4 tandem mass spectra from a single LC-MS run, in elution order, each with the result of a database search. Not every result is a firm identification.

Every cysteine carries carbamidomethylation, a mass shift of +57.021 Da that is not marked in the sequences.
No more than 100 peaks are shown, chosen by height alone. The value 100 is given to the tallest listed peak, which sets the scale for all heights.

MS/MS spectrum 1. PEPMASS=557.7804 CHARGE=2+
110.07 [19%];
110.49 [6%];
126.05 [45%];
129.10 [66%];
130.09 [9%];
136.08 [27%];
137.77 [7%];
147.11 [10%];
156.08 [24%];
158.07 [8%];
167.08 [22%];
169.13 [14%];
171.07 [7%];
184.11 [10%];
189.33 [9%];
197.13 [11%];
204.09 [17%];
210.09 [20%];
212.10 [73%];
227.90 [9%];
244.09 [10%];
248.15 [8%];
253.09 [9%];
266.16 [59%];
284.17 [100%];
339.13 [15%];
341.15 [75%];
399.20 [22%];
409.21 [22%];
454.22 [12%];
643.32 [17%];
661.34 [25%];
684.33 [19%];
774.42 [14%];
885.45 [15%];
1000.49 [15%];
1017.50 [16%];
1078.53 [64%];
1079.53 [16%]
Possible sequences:
1. PNELYVN[+0.9840]HK	99%
Precursor mass error: +0.7 ppm
Source protein: DNA-directed RNA polymerases I and III subunit RPAC1 (POLR1C, O15160)
Species: Homo sapiens
Order not shown by the fragments: Y5-V6
Identified fragments: y2 at 284.17; b3 at 341.15; b2 at 212.10; y1-H2O at 129.10; y2-H2O at 266.16; immonium Y at 136.08; y5 at 661.34; y3 at 399.20; immonium H at 110.07; y8 at 1017.50; y8-NH3 at 1000.49; y7-H2O at 885.45; y6 at 774.42; b4 at 454.22; y1 at 147.11; internal-NE at 244.09; a2 at 184.11; internal-N[+0.9840]H at 253.09; y1-NH3 at 130.09

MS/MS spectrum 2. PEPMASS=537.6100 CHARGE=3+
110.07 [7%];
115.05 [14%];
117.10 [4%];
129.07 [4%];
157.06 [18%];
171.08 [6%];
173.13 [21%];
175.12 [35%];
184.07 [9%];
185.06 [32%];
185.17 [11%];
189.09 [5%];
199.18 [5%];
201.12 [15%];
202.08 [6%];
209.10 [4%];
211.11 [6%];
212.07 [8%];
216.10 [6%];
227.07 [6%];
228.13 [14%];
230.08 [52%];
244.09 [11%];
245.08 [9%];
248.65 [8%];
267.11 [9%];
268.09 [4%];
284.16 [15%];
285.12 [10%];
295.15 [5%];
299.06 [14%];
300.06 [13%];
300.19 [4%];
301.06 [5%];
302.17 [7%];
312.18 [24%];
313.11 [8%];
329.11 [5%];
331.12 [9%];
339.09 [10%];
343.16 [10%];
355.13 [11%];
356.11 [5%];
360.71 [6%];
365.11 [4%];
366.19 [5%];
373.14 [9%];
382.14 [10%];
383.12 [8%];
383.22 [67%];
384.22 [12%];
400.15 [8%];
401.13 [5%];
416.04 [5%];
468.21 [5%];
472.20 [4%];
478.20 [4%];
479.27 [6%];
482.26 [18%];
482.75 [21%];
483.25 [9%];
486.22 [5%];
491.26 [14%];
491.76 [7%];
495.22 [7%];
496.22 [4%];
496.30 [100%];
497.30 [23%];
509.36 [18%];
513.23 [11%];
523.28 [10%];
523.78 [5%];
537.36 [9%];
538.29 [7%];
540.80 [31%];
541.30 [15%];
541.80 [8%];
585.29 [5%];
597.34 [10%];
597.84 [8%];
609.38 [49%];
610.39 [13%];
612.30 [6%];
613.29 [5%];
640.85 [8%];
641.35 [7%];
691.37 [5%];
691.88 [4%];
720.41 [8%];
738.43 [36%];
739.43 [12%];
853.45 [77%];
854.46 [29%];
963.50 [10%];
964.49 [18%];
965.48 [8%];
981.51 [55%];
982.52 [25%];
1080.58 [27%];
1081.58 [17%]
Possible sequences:
1. NN[+0.9840]TSIVQDEILAHR	75%
2. N[+0.9840]NTSIVQDEILAHR	25%
Localization is not certain.
Source protein: DNA-directed RNA polymerases I and III subunit RPAC1 (POLR1C, O15160)
Species: Homo sapiens
Identified fragments for the first candidate: y4 at 496.30; y7 at 853.45; y3 at 383.22; y8 at 981.51; b2 at 230.08; y5 at 609.38; y6 at 738.43; y1 at 175.12; y9 2+ at 540.80; y7 isotope at 854.46; y9 at 1080.58; y8 isotope at 982.52; y2 at 312.18; y4 isotope at 497.30; y8-NH3 2+ at 482.75; internal-SI-CO at 173.13; y8-NH3 at 964.49; y8-H2O 2+ at 482.26; y9 isotope at 1081.58; internal-TSI-H2O at 284.16; y9 2+ isotope at 541.30; internal-SI at 201.12; internal-VQ at 228.13; y8 2+ at 491.26; y5 isotope at 610.39; y6 isotope at 739.43; y3 isotope at 384.22; internal-QDE-H2O at 355.13; b5-H2O at 513.23; internal-QD at 244.09; y8-H2O at 963.50; internal-VQD at 343.16; y10 2+ at 597.34; y8-NH3 2+ isotope at 483.25; internal-DE at 245.08; b3 at 331.12; internal-QDE at 373.14; y11 2+ at 640.85; y10 2+ isotope at 597.84; b3-H2O at 313.11; y6-H2O at 720.41; b2-H2O at 212.07; b4-H2O at 400.15; y4 2+ at 248.65; y9 2+ 2nd isotope at 541.80; immonium H at 110.07; y11 2+ isotope at 641.35; y8 2+ isotope at 491.76; internal-TSI at 302.17; b6-H2O at 612.30; y6-H2O 2+ at 360.71; internal-TS-H2O at 171.08; internal-DE-H2O at 227.07; a2 at 202.08; y4-NH3 at 479.27; internal-QD-CO at 216.10; y2-NH3 at 295.15; b6-NH3 at 613.29; y3-NH3 at 366.19; y12 2+ at 691.37; internal-QDEI at 486.22; internal-TS at 189.09; b4-NH3 at 401.13; internal-VQDE at 472.20; y12 2+ isotope at 691.88; internal-SIV at 300.19; internal-AH at 209.10

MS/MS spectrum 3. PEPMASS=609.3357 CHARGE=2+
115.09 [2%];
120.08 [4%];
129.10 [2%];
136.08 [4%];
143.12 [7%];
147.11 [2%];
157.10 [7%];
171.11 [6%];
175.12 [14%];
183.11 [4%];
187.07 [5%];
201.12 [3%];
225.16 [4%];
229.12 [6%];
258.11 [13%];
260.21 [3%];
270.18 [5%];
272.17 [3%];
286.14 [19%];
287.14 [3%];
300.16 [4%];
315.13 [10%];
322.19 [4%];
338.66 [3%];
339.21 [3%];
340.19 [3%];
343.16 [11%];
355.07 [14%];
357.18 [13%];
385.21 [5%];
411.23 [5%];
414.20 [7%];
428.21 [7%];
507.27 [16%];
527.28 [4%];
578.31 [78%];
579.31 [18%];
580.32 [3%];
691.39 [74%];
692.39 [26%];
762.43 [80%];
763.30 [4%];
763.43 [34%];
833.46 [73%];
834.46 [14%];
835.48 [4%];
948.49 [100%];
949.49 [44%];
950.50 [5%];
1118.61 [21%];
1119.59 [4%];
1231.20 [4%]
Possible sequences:
1. VGIDAAIANAFR	99%
Precursor mass error: +0.3 ppm
Source protein: DNA-directed RNA polymerases I and III subunit RPAC1 (POLR1C, O15160)
Species: Homo sapiens
Order not shown by the fragments: V1-G2, N9-A10
Identified fragments: y9 at 948.49; y7 at 762.43; y5 at 578.31; y6 at 691.39; y8 at 833.46; y9 isotope at 949.49; y7 isotope at 763.43; y6 isotope at 692.39; internal-GID at 286.14; y5 isotope at 579.31; y4 at 507.27; y8 isotope at 834.46; y1 at 175.12; internal-DAA at 258.11; internal-GIDA at 357.18; b2 at 157.10; internal-GI-CO at 143.12; internal-ID at 229.12; internal-GI at 171.11; b4 at 385.21; y9 2nd isotope at 950.50; internal-DA at 187.07; b3 at 270.18; immonium F at 120.08; y2 at 322.19; b6 at 527.28; internal-IDA at 300.16; internal-GID isotope at 287.14; internal-ID-CO at 201.12; a2 at 129.10

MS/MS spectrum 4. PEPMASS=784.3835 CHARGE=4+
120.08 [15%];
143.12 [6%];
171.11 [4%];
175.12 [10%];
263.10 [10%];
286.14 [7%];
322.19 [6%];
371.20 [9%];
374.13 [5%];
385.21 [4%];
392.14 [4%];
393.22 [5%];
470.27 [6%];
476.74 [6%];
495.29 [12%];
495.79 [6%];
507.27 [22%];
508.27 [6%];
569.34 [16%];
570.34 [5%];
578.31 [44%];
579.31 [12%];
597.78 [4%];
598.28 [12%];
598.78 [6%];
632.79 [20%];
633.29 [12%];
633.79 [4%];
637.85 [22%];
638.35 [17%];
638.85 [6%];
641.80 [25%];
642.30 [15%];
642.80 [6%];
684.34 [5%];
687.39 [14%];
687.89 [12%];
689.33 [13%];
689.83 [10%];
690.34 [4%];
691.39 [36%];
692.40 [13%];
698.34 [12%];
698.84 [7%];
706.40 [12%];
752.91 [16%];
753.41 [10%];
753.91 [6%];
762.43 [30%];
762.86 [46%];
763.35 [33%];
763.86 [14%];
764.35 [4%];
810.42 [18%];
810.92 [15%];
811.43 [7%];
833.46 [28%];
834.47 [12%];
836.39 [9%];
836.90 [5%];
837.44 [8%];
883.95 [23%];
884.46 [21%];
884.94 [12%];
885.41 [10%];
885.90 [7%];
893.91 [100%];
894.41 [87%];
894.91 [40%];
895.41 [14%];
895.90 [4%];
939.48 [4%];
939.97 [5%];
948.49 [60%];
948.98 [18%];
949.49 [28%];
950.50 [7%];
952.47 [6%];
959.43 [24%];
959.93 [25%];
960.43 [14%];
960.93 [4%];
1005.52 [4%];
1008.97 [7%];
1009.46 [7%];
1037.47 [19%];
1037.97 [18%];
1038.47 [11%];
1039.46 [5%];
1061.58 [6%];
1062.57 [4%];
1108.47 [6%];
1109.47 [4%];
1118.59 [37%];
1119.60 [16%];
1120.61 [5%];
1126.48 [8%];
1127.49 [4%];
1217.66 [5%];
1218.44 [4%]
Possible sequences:
1. RVDVVHMDENSLEFDMVGIDAAIANAFR	99%
Precursor mass error: +2.8 ppm
Source protein: DNA-directed RNA polymerases I and III subunit RPAC1 (POLR1C, O15160)
Species: Homo sapiens
Order not shown by the fragments: R1-D3, E9-N10
Identified fragments: b15 2+ at 893.91; b15 2+ isotope at 894.41; y9 at 948.49; b13 2+ at 762.86; y5 at 578.31; b15 2+ 2nd isotope at 894.91; y11 at 1118.59; y6 at 691.39; y7 at 762.43; y8 at 833.46; y9 isotope at 949.49; b16 2+ isotope at 959.93; b11 2+ at 641.80; b16 2+ at 959.43; y4 at 507.27; b11-H2O 2+ at 632.79; b18 2+ at 1037.47; b18 2+ isotope at 1037.97; y11 isotope at 1119.60; b5 at 569.34; b2-NH3 2+ at 120.08; b11 2+ isotope at 642.30; b15 2+ 3rd isotope at 895.41; b16 2+ 2nd isotope at 960.43; b12-H2O 2+ at 689.33; y6 isotope at 692.40; b11-H2O 2+ isotope at 633.29; b10 2+ at 598.28; y8 isotope at 834.47; b6 at 706.40; b12 2+ at 698.34; y5 isotope at 579.31; b18 2+ 2nd isotope at 1038.47; b12-H2O 2+ isotope at 689.83; internal-FD at 263.10; y1 at 175.12; b14 2+ at 836.39; b3 at 371.20; b7 at 837.44; b17 2+ isotope at 1009.46; b17 2+ at 1008.97; b12 2+ isotope at 698.84; y9 2nd isotope at 950.50; internal-GID at 286.14; y2 at 322.19; internal-GI-CO at 143.12; b10 2+ isotope at 598.78; b11 2+ 2nd isotope at 642.80; b8 2+ at 476.74; y10 at 1061.58; y4 isotope at 508.27; b8 at 952.47; b4 at 470.27; internal-EFD-H2O at 374.13; b5 isotope at 570.34; y3 at 393.22; y12 at 1217.66; internal-GI at 171.11; internal-EFD at 392.14; b16 2+ 3rd isotope at 960.93; internal-VGID at 385.21; b11-H2O 2+ 2nd isotope at 633.79; y10 isotope at 1062.57; b12-H2O 2+ 2nd isotope at 690.34

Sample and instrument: Taxon: Homo sapiens. Ions fragmented via HCD.